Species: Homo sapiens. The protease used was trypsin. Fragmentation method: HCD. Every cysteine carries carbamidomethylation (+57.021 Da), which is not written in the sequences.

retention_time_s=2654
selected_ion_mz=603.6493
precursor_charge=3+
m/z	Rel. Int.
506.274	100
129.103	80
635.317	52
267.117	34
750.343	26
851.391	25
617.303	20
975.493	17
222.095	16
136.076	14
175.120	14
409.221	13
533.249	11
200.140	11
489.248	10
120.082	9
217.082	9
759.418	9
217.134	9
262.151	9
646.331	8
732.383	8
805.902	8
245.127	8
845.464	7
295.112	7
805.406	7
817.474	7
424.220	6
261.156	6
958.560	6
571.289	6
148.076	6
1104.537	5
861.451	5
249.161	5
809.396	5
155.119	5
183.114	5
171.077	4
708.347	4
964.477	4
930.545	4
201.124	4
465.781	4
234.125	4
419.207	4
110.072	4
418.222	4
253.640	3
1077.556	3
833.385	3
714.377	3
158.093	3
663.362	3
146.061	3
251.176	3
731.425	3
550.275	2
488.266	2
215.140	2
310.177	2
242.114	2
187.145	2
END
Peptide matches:
1. AKNFRDLLTDEPFSR | 0.98
PTMs: none
Elemental formula: C80H125N23O25
Calculated monoisotopic mass: 1807.9217 Da
Explained intensity: 58%
Backbone bonds with an ion: 10 of 14
Taxon: Homo sapiens
Residues whose order the peaks leave open: A1-K2, N3-D6
Assignments: 175.120 -> y1 | 262.151 -> y2 | 409.221 -> y3 | 506.274 -> y4 | 253.640 -> y4(2+) | 635.317 -> y5 | 750.343 -> y6 | 851.391 -> y7 | 964.477 -> y8 | 1077.556 -> y9 | 805.406 -> y13(2+) | 200.140 -> b2 | 732.383 -> b6 | 845.464 -> b7 | 158.093 -> y1-NH3 | 245.127 -> y2-NH3 | 488.266 -> y4-H2O | 489.248 -> y4-NH3 | 617.303 -> y5-H2O | 833.385 -> y7-H2O | 183.114 -> b2-NH3 | 714.377 -> b6-H2O | 809.396 -> b14-NH3(2+) | 817.474 -> a7 | 187.145 -> internal LT-CO | 215.140 -> internal LT | 217.082 -> internal TD | 418.222 -> internal NFR | 419.207 -> internal FRD | 533.249 -> internal NFRD | 120.082 -> immonium F | 805.902 -> y13(2+) iso1